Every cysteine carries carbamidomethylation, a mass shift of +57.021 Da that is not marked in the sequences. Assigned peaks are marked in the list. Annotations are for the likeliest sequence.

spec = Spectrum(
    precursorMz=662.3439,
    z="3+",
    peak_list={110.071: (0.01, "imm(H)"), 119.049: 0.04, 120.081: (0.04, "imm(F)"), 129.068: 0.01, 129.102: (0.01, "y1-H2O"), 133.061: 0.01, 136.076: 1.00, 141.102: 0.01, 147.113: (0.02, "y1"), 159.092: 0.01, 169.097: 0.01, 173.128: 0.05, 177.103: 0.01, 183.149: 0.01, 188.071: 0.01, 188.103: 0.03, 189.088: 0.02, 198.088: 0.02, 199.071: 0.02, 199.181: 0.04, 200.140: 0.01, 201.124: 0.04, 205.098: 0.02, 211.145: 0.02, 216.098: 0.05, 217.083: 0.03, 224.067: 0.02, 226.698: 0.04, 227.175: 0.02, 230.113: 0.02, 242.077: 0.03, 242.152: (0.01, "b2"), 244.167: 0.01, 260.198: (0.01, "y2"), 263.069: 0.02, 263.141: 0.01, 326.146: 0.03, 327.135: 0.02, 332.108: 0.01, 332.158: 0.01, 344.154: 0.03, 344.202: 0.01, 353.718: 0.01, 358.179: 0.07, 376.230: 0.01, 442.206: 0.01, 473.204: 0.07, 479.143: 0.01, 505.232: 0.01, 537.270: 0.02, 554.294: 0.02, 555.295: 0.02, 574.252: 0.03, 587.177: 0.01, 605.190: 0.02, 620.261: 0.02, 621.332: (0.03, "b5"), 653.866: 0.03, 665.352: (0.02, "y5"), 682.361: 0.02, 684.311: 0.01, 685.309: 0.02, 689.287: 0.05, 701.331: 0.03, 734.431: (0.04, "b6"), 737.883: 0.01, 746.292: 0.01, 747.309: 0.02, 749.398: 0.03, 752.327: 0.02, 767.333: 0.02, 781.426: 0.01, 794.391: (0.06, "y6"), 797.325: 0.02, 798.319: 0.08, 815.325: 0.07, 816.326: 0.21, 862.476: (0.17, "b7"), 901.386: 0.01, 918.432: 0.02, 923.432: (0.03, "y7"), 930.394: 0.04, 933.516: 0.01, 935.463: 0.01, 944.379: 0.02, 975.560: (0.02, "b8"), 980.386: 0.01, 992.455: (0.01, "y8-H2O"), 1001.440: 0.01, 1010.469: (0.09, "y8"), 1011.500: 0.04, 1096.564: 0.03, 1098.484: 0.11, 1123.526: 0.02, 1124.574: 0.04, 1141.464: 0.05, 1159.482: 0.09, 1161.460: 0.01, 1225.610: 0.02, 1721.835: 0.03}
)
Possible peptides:
1. IQEHLLQISEEEEFLK | probable
Monoisotopic mass: 1984.0153 Da
Precursor error: -2.7 ppm
Bonds covered: 10 of 15
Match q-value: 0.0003
Species: Homo sapiens
Residues whose order the peaks leave open: I1-Q2, E3-L5, E12-F14

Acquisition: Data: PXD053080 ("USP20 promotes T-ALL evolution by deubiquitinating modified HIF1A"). Taxon: Homo sapiens. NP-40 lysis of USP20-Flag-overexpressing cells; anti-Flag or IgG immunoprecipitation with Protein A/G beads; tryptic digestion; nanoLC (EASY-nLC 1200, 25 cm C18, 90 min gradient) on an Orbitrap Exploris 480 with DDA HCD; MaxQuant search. Conditions of this sample: material: cell lysate immunoprecipitate; genotype: USP20-Flag overexpression; treatment: anti-Flag (USP20-Flag) pull-down. Proteins were subjected to digestion with trypsin. Tandem mass spectra were obtained on Orbitrap Exploris 480. The software merged each recognised isotope cluster into one peak at charge 1.